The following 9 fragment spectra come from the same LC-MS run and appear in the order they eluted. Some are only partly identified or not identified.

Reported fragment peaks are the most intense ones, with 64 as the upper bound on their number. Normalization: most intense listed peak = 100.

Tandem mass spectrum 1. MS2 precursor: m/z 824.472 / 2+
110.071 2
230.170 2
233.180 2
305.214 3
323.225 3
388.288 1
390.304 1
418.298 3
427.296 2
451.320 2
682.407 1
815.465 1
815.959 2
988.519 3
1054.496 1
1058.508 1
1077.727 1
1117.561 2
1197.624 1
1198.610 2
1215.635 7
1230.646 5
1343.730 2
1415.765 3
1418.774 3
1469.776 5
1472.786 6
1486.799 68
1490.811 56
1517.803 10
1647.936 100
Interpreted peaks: y1 (451.32), y6 (1117.56), y7 (1230.65), b1 (418.30), b3 (682.41), b7 (1197.62), a1 (390.30), prec-H2O++ (815.47), prec-NH3++ (815.96), prec (1647.94), intact tag (305.21)
Sequence: [+304.2071]-IIEQC[+57.0215]LNK[+304.2071], carrying a sodium ion in place of a proton (+21.982 Da) at an undetermined site
Confidence in the match: uncertain, 40%

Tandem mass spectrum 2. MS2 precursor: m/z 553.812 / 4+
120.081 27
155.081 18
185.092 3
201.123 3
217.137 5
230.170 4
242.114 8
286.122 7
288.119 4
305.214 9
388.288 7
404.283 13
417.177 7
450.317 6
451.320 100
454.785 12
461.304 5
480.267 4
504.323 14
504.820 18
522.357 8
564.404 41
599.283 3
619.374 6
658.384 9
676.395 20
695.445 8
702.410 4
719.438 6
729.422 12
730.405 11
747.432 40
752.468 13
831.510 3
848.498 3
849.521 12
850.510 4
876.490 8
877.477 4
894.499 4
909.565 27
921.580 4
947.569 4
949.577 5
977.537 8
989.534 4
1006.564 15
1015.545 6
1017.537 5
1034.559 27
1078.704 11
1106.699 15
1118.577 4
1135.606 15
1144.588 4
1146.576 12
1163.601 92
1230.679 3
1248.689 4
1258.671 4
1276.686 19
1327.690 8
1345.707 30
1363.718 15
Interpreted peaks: no assignments
Sequence: unknown

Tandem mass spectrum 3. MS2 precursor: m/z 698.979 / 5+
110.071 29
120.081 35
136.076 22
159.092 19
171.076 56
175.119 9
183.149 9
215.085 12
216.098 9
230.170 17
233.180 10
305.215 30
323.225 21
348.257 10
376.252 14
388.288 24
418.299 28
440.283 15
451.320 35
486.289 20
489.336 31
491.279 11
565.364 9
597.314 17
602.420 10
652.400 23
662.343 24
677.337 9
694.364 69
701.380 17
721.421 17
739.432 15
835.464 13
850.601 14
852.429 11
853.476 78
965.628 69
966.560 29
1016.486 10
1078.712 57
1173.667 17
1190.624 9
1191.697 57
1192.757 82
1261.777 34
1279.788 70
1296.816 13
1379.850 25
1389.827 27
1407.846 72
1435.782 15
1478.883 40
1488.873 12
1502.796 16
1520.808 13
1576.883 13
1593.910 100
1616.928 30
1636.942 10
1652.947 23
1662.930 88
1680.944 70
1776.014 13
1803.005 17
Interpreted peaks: y1 (175.12), y5 (597.31), y6 (694.36), y8 (852.43), y11 (1190.62), b1 (376.25), b2 (491.28), b4 (662.34), b6 (1191.70), b9 (1488.87), b10 (1616.93), b11 (1803.01), y6-NH3 (677.34), a1 (348.26), immonium W (159.09), intact tag (305.22)
Sequence: [+304.2071]-AN[+0.9840]GNPK[+304.2071]PTVQWLVNGDPLQSAPPNPNR
Confidence in the match: probable, 85%
Theoretical neutral mass: 3489.8614 Da
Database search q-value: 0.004
Taxon: Rattus norvegicus
Order taken from the database: G3-N4, P5-K6, P7-V9, L12-D16, P17-Q19, S20-A21, P23-N26

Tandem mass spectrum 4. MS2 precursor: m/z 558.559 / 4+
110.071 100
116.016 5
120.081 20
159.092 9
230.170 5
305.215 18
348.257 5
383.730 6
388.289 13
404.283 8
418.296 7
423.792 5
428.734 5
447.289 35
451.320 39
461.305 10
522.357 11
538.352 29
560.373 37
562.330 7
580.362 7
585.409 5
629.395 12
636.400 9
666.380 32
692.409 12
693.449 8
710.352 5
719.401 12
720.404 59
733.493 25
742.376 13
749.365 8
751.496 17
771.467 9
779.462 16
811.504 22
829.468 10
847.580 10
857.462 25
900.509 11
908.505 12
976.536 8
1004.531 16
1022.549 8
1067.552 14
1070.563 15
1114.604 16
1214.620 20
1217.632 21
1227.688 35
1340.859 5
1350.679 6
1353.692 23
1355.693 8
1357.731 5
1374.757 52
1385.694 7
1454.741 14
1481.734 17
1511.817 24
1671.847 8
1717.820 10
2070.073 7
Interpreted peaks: y1 (451.32), y2 (522.36), y3 (636.40), y5 (900.51), y7 (1114.60), y8 (1227.69), y9 (1374.76), y10 (1511.82), y11 (1671.85), b2 (447.29), b3 (560.37), b4 (720.40), b5 (857.46), b6 (1004.53), y9-NH3 (1357.73), a1 (348.26), a4 (692.41), a5 (829.47), a6 (976.54), immonium H (110.07), immonium F (120.08), intact tag (305.22)
Sequence: [+304.2071]-AALC[+57.0215]HFIVDELNAK[+304.2071], carrying a sodium ion in place of a proton (+21.982 Da) at an undetermined site
Confidence in the match: probable, 90%
Taxon: Rattus norvegicus

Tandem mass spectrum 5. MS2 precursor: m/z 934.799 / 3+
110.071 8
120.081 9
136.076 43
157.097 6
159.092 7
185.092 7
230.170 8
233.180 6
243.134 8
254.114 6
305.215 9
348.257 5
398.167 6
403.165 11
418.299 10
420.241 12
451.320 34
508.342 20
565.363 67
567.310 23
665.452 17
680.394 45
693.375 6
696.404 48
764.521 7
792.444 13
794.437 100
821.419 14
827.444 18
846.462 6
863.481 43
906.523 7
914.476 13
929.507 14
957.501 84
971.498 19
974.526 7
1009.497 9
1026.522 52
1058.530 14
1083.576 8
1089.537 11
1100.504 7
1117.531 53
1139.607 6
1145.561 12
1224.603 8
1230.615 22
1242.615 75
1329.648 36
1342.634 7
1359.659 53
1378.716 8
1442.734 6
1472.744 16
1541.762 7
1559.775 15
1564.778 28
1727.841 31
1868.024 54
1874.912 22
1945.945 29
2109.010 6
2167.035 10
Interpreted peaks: y1 (451.32), y2 (508.34), y3 (565.36), y4 (696.40), y5 (827.44), y6 (914.48), y7 (971.50), y8 (1058.53), y9 (1145.56), y10 (1242.62), y11 (1329.65), y12 (1442.73), b1 (420.24), b2 (567.31), b3 (680.39), b4 (794.44), b5 (957.50), b6 (1117.53), b7 (1230.62), b8 (1359.66), b9 (1472.74), b10 (1559.78), y10-H2O (1224.60), b6-NH3 (1100.50), b8-NH3 (1342.63), b10-H2O (1541.76), a5 (929.51), a6 (1089.54), int SP-CO (157.10), int SP (185.09), int LE (243.13), int C[+57.0215]LE (403.17), immonium F (120.08), immonium Y (136.08), intact tag (305.22)
Sequence: [+304.2071]-DFLNYC[+57.0215]LEISPSSGSMMGGK[+304.2071] selected as M+1
Confidence in the match: secure, 99%
Theoretical neutral mass: 2800.3731 Da
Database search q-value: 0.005
Taxon: Rattus norvegicus
Order taken from the database: none

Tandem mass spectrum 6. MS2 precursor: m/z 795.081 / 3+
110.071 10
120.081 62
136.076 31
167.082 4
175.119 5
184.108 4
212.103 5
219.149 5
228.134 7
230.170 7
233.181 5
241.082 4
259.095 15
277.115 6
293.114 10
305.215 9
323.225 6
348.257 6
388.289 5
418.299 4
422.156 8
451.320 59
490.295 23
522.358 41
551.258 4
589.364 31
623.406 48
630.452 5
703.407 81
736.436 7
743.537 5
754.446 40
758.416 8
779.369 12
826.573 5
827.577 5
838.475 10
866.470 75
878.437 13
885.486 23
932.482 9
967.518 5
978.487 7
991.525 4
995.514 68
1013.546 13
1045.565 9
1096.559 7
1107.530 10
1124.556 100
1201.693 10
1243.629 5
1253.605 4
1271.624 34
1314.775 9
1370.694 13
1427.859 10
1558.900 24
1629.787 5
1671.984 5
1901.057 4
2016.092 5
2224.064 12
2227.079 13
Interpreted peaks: y1 (451.32), y2 (522.36), y3 (623.41), y4 (754.45), y5 (885.49), y6 (1013.55), b2 (490.30), b3 (589.36), b4 (703.41), b5 (866.47), b6 (995.51), b7 (1124.56), b8 (1271.62), b9 (1370.69), b11 (1629.79), y4-H2O (736.44), b6-NH3 (978.49), b7-NH3 (1107.53), b8-H2O (1253.61), a5 (838.48), a6 (967.52), a7 (1096.56), a8 (1243.63), int QV (228.13), int EE-H2O (241.08), int EE (259.10), int YE (293.11), int YEE (422.16), immonium F (120.08), immonium Y (136.08), intact tag (305.22)
Sequence: [+304.2071]-GQVNYEEFVQMMTAK[+304.2071]
Confidence in the match: secure, 99%
Theoretical neutral mass: 2382.2209 Da
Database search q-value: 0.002
Order taken from the database: G1-Q2

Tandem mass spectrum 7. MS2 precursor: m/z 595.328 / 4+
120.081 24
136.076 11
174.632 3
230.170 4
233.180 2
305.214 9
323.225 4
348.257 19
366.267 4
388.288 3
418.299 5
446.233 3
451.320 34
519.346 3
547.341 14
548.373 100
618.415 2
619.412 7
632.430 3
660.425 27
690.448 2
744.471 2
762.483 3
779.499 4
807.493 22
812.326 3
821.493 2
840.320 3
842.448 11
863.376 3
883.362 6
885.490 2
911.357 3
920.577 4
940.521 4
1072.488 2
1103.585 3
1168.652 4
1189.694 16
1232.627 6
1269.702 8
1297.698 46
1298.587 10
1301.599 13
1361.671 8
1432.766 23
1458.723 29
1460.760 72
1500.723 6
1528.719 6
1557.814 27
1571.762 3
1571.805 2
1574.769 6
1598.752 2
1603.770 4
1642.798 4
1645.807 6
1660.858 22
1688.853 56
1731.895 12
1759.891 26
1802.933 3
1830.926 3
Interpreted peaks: y1 (451.32), y2 (548.37), y3 (619.41), y4 (690.45), y5 (821.49), y8 (1232.63), y9 (1361.67), y10 (1458.72), y11 (1571.81), b1 (418.30), b2 (547.34), b3 (660.43), b4 (807.49), b5 (920.58), b8 (1297.70), b9 (1460.76), b10 (1557.81), b11 (1688.85), b12 (1759.89), b13 (1830.93), a2 (519.35), a3 (632.43), a4 (779.50), a8 (1269.70), a9 (1432.77), a11 (1660.86), a12 (1731.90), a13 (1802.93), immonium F (120.08), immonium Y (136.08), intact tag (305.21)
Sequence: [+304.2071]-LELFLPEEYPMAAPK[+304.2071] + a sodium ion in place of a proton (+21.982 Da) (site open)
Confidence in the match: probable, 90%

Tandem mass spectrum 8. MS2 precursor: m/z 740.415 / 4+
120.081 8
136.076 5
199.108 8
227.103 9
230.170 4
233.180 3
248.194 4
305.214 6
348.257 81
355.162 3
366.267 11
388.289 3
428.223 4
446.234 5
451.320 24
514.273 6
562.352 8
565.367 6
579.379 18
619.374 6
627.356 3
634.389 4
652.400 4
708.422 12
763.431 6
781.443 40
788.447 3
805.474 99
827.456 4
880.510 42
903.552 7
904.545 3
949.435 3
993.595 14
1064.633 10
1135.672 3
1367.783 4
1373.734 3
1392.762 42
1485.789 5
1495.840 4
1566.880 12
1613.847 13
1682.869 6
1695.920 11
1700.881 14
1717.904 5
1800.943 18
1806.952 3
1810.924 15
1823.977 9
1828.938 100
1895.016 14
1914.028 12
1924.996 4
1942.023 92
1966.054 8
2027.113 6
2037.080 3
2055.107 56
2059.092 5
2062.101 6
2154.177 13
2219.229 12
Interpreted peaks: no assignments
Sequence: not identified

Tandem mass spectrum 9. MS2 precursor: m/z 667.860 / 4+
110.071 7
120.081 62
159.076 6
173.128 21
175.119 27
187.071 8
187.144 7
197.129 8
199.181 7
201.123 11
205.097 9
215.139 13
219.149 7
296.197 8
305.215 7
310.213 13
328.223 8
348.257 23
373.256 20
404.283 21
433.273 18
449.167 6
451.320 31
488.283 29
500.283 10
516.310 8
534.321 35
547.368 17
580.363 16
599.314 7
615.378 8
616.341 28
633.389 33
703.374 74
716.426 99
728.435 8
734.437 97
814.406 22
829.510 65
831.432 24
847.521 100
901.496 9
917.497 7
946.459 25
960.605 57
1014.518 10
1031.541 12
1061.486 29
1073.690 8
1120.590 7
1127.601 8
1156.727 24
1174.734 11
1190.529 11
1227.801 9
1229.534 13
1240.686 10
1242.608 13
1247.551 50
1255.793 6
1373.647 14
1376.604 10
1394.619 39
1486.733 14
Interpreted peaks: y1 (175.12), y3 (373.26), y4 (488.28), y5 (616.34), y6 (703.37), y7 (831.43), y8 (946.46), y9 (1061.49), y10 (1190.53), y11 (1247.55), y12 (1394.62), b1 (433.27), b2 (534.32), b3 (633.39), b4 (734.44), b5 (847.52), b6 (960.61), b7 (1073.69), b8 (1174.73), y5-NH3 (599.31), y7-NH3 (814.41), y11-H2O (1229.53), y12-H2O (1376.60), b2-H2O (516.31), b3-H2O (615.38), b4-H2O (716.43), b5-H2O (829.51), b8-H2O (1156.73), b9-H2O (1255.79), int GE-CO (159.08), int TV-CO (173.13), int GE (187.07), int TL-CO (187.14), int TL-H2O (197.13), int TV (201.12), int FG (205.10), int TL (215.14), int TLL-H2O (310.21), int TLL (328.22), int FGED (449.17), immonium F (120.08), intact tag (305.22)
Sequence: [+304.2071]-QTVTLLLTVFGEDDQSQDVVR selected as M+1
Confidence in the match: secure, 99%
Theoretical neutral mass: 2666.4088 Da
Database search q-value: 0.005
Order taken from the database: none

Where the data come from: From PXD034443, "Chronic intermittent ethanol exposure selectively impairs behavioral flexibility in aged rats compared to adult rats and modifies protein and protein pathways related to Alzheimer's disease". Taxon: Rattus norvegicus. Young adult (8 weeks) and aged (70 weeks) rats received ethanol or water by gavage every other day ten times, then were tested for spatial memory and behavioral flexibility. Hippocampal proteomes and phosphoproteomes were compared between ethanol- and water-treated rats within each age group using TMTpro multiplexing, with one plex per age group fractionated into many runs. Sample details: material: hippocampus; time: aged (70 weeks old at start); tmt mix: ethanol gavage and water gavage rats; fraction: 9. Protease used: trypsin. Instrument | Q Exactive HF.